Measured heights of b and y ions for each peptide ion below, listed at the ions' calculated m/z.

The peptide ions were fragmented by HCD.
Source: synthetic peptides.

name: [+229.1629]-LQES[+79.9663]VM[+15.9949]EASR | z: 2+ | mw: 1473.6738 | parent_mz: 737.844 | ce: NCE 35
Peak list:
175.119/85% y1
262.151/21% y2
333.188/92% y3
343.254/100% b1
462.231/26% y4
471.313/59% b2
600.355/56% b3
609.266/7% y5
708.334/16% y6
1013.458/4% b6

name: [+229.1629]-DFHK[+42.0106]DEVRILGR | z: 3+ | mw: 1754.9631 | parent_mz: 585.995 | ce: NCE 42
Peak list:
175.119/100% y1
232.140/21% y2
315.166/6% b3(2+)
345.197/78% b1
357.243/72% y6(2+)
400.219/15% b4(2+)
421.764/52% y7(2+)
457.732/52% b5(2+)
458.309/52% y4
479.277/7% y8(2+)
492.266/82% b2
522.253/21% b6(2+)
564.330/15% y9(2+)
629.324/48% b3
632.860/16% y10(2+)
649.838/13% b8(2+)
706.394/50% y11(2+)
799.430/14% b4
914.457/20% b5

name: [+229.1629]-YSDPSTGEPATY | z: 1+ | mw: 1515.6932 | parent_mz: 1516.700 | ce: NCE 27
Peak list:
393.234/4% b1
451.219/6% y4
480.266/4% b2
580.261/1% y5
595.292/94% b3
692.345/1% b4
738.330/1% y7
779.377/8% b5
880.425/12% b6
922.415/24% y9
937.446/9% b7
1037.442/2% y10
1066.489/100% b8
1124.474/3% y11
1163.542/4% b9
1234.579/15% b10
1335.627/17% b11

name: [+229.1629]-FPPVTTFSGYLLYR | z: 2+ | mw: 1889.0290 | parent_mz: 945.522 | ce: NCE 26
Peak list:
175.119/4% y1
377.239/75% b1
474.291/4% b2
670.413/4% b4
708.880/2% y12(2+)
757.406/100% y13(2+)
771.460/1% b5
784.435/1% y6
871.467/1% y7
1018.536/1% y8
1019.576/1% b7
1119.583/2% y9
1220.631/4% y10
1326.693/1% b10
1416.752/7% y12
1439.777/2% b11
1513.805/57% y13
1552.861/1% b12
1715.925/1% b13

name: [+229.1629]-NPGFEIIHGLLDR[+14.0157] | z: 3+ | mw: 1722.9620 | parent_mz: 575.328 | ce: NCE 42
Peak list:
189.135/57% y1
304.162/3% y2
344.213/66% b1
362.709/40% y6(2+)
417.246/8% y3
419.251/1% y7(2+)
441.266/3% b2
498.287/47% b3
530.330/12% y4
569.316/3% b8(2+)
587.351/80% y5
597.827/2% b9(2+)
645.356/39% b4
724.410/43% y6
774.398/100% b5
837.494/13% y7
887.482/28% b6
950.578/3% y8
1000.567/6% b7
1079.621/1% y9

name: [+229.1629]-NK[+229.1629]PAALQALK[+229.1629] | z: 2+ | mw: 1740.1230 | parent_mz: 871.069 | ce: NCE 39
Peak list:
344.213/32% b1
376.276/100% y1
470.803/9% b5(2+)
472.311/4% y7(2+)
489.360/40% y2
527.345/16% b6(2+)
560.397/36% y3
591.374/30% b7(2+)
626.893/21% b8(2+)
683.435/10% b9(2+)
688.456/26% y4
699.466/23% y9(2+)
701.471/93% b2
798.524/8% b3
801.540/20% y5
869.561/25% b4
872.577/20% y6
940.598/37% b5
943.614/5% y7
1040.667/80% y8
1053.682/28% b6
1181.741/31% b7
1252.778/26% b8
1365.862/19% b9
1397.924/7% y9